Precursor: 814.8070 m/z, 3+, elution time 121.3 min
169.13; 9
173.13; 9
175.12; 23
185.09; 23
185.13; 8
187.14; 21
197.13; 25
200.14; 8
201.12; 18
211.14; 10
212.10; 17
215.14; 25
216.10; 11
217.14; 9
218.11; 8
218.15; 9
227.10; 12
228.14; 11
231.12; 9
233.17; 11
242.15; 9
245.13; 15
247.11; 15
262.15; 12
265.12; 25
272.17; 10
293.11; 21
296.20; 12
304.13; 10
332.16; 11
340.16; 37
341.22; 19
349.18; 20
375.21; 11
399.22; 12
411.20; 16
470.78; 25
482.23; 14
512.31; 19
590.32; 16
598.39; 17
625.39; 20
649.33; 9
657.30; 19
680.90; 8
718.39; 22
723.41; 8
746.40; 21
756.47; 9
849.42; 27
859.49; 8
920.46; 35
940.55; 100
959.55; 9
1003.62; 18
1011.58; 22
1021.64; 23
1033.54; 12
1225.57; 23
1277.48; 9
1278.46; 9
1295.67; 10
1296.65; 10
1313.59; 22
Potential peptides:
1. LPTTVLPISVPNQAAPSSAPVAIAK [90%]
Modifications: none
Formula: C111H188N28O33
Calculated monoisotopic mass: 2441.3894 Da
Bond coverage: 9 of 24
Protein: YEATS domain-containing protein 2 (Yeats2, Q3TUF7)
Precursor neutral mass: 2441.399 Da
Matched peaks:
200.14  y2-H2O
201.12  y2-NH3
211.14  b2
218.15  y2
340.16  internal PNQ
399.22  internal PTTV
411.20  internal PNQA
470.78  y10 2+
482.23  internal PNQAA
512.31  b5
598.39  y6
625.39  b6
756.47  y8
940.55  y10
1003.62  b10-H2O
1011.58  y11
1021.64  b10

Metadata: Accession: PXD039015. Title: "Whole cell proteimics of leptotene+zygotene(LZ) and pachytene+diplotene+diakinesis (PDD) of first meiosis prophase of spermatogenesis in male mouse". Material from Mus musculus was analysed. Digestion enzyme: trypsin. Instrument: Q Exactive Plus (fragmentation by HCD).